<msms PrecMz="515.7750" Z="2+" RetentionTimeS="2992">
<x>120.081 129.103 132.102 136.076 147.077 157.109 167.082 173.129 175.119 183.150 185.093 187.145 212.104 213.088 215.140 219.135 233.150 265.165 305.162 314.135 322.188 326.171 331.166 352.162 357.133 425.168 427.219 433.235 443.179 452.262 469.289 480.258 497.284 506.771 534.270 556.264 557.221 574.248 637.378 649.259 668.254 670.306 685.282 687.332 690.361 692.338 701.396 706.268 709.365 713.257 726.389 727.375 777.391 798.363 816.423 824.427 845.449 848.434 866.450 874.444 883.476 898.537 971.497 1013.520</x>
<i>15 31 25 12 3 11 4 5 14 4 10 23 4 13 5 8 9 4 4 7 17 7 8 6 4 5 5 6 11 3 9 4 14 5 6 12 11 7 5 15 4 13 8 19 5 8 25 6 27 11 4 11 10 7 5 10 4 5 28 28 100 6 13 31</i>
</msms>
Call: RPSGVPDRF
Confidence in the match: near certain, 99%
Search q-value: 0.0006
Observed mass: 1029.535 Da
Residues the ladder does not order: G4-V5, P6-D7
Peak identities:
- imm F, 120.081
- y2-NH3, 305.162
- y2, 322.188
- b8^2, 433.235
- a5, 469.289
- b5-NH3, 480.258
- b5, 497.284
- p-H2O^2, 506.771
- y4, 534.270
- y6, 690.361
- b7-NH3, 692.338
- b7, 709.365
- y7, 777.391
- b8-NH3, 848.434
- y8, 874.444

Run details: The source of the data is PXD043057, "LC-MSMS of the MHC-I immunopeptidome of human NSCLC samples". Sample from Homo sapiens. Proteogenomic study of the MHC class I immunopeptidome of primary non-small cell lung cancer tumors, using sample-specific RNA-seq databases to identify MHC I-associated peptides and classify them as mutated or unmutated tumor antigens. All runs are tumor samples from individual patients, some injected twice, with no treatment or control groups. Conditions of this sample: material: lung tumor tissue; clinical group: non-small cell lung carcinoma; extract: MHC class I immunoprecipitation (W6/32), eluted peptides. The experiment did not involve protease digestion of the sample. Mass spectrometer used: orbitrap.